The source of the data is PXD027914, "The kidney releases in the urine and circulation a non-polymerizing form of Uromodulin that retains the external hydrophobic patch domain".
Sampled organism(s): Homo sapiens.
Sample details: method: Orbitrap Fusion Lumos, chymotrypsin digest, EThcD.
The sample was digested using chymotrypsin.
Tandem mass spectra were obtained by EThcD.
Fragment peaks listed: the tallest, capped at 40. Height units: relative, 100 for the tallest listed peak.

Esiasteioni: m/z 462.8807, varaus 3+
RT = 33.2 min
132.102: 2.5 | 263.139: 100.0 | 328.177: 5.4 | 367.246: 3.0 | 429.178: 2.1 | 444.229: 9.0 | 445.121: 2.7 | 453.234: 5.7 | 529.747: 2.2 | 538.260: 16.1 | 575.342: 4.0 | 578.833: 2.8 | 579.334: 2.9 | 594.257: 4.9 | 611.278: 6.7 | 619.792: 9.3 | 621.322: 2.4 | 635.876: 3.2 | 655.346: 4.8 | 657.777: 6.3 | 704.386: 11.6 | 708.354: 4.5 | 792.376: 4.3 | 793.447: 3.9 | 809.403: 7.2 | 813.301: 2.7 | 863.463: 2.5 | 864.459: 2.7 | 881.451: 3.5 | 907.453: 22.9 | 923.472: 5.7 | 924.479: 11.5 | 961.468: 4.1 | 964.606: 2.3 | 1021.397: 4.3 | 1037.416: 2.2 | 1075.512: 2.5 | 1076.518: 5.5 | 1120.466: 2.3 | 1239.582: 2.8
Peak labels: y8 = 1037.416, z6 = 813.301, z8 = 1021.397, z9 = 1120.466, b9^2 = 529.747, b10^2 = 611.278, c3 = 367.246, c5 = 575.342, c6 = 704.386, c8 = 961.468, c9 = 1075.512, c9^2 = 538.260, c10^2 = 619.792
Plausible peptides:
- HLVAHEC(+57.02)PNYF - firm
Molecular formula: C63H87N17O17S | Calculated monoisotopic mass: 1385.6187 Da | Mass error: +1.2 ppm | Intensity explained: 23% | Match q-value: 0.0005 | Protein: Aflatoxin B1 aldehyde reductase member 2 (AKR7A2, O43488) | Protein positions: 348-358 | Order not fixed by the main ion series: H1-L2, A4-H5, C7-P8